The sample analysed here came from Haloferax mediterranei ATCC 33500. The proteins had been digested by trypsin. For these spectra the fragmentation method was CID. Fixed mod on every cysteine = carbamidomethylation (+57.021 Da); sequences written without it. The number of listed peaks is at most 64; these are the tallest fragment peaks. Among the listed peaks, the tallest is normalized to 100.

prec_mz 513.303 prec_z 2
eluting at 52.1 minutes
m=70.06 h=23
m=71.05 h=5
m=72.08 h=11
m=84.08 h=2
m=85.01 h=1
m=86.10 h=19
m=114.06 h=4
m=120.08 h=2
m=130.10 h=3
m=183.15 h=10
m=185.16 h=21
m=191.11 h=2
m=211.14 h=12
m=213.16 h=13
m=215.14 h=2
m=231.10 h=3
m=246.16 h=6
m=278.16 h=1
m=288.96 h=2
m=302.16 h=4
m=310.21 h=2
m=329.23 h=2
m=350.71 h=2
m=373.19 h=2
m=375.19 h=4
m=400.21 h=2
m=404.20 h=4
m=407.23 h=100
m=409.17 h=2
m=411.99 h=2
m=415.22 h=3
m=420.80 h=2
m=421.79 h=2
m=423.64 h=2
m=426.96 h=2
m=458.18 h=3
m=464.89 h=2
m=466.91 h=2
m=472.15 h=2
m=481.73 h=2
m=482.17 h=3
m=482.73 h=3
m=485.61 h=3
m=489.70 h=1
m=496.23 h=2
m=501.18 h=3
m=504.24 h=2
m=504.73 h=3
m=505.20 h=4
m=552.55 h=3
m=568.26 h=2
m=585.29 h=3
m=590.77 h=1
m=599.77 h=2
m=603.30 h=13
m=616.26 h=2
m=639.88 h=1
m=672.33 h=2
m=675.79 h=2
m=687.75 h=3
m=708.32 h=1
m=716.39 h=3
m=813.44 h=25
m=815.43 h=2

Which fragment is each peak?
246.16 is y2 +AR | 504.24 is y4 +EE | 603.30 is y5 +V | 302.16 is y5²⁺ | 716.39 is y6 +L | 813.44 is y7 +P | 407.23 is y7²⁺ | 213.16 is b2 +LV | 310.21 is b3 +P | 585.29 is y5-H2O | 185.16 is a2 | 211.14 is internal PL | 70.06 is imm. P | 72.08 is imm. V | 86.10 is imm. L/I

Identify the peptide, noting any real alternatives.
  LVPLVEEAR, high

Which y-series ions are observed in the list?
y2, y4, y5, y6 and y7.

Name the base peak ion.
What appears at m/z 407.23 is y7²⁺, namely the last 7 residues (PLVEEAR), charge 2+.

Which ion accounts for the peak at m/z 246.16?
Identity of m/z 246.16: y2 - the last 2 residues (AR), charge 1+.

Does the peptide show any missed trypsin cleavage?
The peptide contains none.